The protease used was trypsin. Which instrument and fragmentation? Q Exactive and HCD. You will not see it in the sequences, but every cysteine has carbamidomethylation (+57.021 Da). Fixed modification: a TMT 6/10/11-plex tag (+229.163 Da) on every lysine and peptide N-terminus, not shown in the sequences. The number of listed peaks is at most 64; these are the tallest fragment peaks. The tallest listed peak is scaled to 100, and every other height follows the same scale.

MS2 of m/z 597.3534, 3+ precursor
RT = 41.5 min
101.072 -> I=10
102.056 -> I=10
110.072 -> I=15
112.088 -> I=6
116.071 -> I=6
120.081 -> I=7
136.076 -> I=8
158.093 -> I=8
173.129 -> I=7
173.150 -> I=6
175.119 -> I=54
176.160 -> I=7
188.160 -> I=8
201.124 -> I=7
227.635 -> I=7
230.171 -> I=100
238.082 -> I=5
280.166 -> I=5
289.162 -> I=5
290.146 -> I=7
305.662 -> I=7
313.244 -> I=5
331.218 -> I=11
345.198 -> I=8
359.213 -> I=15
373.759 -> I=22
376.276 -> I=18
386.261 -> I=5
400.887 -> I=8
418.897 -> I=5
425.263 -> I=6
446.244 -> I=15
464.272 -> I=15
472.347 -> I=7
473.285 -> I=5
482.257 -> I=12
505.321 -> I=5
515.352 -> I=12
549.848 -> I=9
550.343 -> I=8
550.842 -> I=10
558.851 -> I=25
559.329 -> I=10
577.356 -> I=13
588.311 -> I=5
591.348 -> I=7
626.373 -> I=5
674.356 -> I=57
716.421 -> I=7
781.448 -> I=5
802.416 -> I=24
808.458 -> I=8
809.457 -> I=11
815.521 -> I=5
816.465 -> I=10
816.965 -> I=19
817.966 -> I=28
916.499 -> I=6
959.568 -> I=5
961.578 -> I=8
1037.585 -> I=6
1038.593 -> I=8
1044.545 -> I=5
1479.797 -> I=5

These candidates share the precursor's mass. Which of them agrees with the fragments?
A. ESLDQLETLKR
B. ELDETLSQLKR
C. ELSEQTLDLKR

A, ESLDQLETLKR.

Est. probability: 0.99
What each peak is:
  101.072 imm(Q)
  102.056 imm(E)
  112.088 imm(R-NH3)
  158.093 y1-NH3
  175.119 y1
  230.171 whole tag
  331.218 a1
  359.213 b1
  373.759 y4 2+
  446.244 b2
  515.352 y2-NH3
  549.848 y7-H2O 2+
  550.343 y7-NH3 2+
  550.842 y7-NH3 2+ isotope
  558.851 y7 2+
  559.329 b3
  591.348 parent-H2O 3+
  674.356 b4
  716.421 y10 2+
  802.416 b5
  1044.545 b7